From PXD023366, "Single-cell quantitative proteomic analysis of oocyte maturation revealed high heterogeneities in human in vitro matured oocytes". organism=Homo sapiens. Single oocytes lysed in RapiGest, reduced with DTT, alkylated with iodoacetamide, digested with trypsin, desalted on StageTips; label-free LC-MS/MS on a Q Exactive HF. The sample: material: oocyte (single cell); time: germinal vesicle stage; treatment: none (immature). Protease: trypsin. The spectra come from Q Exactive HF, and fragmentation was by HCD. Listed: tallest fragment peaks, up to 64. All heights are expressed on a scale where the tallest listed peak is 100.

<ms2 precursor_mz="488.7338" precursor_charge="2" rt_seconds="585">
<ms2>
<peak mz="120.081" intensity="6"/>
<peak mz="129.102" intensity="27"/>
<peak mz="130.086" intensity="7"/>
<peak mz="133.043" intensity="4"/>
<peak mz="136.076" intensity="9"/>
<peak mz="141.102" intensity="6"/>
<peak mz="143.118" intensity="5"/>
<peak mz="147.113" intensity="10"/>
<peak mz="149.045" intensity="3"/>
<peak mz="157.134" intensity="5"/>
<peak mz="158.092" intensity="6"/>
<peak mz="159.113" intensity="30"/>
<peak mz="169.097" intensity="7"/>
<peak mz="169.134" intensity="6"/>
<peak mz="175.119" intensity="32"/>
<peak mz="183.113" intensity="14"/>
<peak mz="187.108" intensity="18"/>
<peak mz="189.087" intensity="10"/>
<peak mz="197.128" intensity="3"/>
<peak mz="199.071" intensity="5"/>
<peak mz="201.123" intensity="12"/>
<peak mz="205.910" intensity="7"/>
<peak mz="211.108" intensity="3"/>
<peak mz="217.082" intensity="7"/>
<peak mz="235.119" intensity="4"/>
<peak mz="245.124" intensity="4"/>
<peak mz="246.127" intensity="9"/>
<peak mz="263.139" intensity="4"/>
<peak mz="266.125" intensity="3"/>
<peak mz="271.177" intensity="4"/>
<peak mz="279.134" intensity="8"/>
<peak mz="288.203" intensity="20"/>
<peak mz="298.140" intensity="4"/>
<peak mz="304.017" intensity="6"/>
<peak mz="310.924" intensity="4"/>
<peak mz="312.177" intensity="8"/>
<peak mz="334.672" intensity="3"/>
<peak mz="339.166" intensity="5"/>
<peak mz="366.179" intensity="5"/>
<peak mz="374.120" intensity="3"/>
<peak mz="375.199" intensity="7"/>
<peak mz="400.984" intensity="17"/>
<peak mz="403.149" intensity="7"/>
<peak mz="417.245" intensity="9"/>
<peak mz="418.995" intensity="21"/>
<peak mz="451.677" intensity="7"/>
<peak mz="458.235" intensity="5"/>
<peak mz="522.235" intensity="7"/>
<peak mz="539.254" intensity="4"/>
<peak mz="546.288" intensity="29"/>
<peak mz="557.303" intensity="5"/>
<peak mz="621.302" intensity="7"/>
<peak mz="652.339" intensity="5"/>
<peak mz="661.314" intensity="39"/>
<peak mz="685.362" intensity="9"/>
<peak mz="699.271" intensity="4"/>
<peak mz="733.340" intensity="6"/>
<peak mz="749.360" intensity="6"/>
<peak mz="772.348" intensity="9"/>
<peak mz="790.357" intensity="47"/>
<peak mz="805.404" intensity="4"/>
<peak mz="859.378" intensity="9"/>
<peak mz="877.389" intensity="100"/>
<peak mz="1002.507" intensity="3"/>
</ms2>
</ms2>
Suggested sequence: VSEDEELR
Certainty: secure, 99%
Molecular formula: C39H65N11O18 | Error: +2.2 ppm | Bonds covered: 7 of 7 | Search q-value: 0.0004 | Order taken from the database: none
Peak labels: 175.119 y1 | 288.203 y2 | 417.245 y3 | 546.288 y4 | 661.314 y5 | 790.357 y6 | 877.389 y7 | 187.108 b2 | 158.092 y1-NH3 | 271.177 y2-NH3 | 772.348 y6-H2O | 859.378 y7-H2O | 169.097 b2-H2O | 298.140 b3-H2O | 159.113 a2 | 189.087 int SE-CO | 199.071 int SE-H2O | 217.082 int SE | 374.120 int EDE